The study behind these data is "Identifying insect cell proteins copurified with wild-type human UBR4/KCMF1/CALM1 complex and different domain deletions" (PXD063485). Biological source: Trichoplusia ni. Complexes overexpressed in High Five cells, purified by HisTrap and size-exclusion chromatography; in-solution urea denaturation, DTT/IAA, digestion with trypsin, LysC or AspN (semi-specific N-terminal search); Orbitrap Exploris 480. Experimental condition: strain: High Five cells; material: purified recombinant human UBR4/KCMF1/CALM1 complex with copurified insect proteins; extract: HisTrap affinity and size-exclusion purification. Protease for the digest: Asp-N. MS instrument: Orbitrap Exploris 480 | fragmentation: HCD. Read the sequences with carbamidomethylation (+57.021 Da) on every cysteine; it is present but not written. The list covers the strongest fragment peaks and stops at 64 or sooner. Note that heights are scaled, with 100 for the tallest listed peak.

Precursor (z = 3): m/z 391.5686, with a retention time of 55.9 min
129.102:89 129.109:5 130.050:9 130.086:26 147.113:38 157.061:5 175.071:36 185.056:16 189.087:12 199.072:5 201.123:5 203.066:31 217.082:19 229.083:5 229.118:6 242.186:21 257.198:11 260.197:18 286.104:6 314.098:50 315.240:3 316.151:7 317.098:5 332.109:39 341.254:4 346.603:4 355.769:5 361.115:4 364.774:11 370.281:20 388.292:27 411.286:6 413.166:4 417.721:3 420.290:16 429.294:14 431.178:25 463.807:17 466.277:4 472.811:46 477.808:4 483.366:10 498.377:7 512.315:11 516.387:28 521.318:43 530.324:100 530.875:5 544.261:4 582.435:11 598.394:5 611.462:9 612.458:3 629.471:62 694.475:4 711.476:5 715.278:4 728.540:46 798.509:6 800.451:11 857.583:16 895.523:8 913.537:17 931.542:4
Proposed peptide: (ac)-ADSEVLKKLK
Confidence: 0.99
Modifications: acetylation on the N-terminus; Chemical formula: C52H93N13O17; Matched intensity: 85%; Source protein: EIF-2-alpha kinase activator GCN1 (LOC113504678, A0A7E5WRW0); Taxon: Trichoplusia ni; Precursor neutral mass: 1171.684 Da; Order not fixed by the main ion series: none
Matched peaks: 129.102 -> y1-H2O+ | 130.086 -> y1-NH3+ | 147.113 -> y1+ | 175.071 -> internal-DS-CO | 185.056 -> internal-DS-H2O | 189.087 -> internal-SE-CO | 199.072 -> internal-SE-H2O | 201.123 -> internal-EV-CO | 203.066 -> internal-DS | 217.082 -> internal-SE | 229.083 -> b2+ | 229.118 -> internal-EV | 242.186 -> y2-H2O+ | 257.198 -> internal-KK | 260.197 -> y2+ | 314.098 -> internal-DSE-H2O | 315.240 -> y5++ | 316.151 -> internal-SEV | 332.109 -> internal-DSE | 341.254 -> internal-VLK | 364.774 -> y6++ | 370.281 -> y3-H2O+ | 388.292 -> y3+ | 420.290 -> y7-H2O++ | 429.294 -> y7++ | 431.178 -> internal-DSEV | 463.807 -> y8-H2O++ | 472.811 -> y8++ | 483.366 -> internal-LKKL | 498.377 -> y4-H2O+ | 516.387 -> y4+ | 521.318 -> y9-H2O++ | 530.324 -> y9++ | 629.471 -> y5+ | 728.540 -> y6+ | 857.583 -> y7+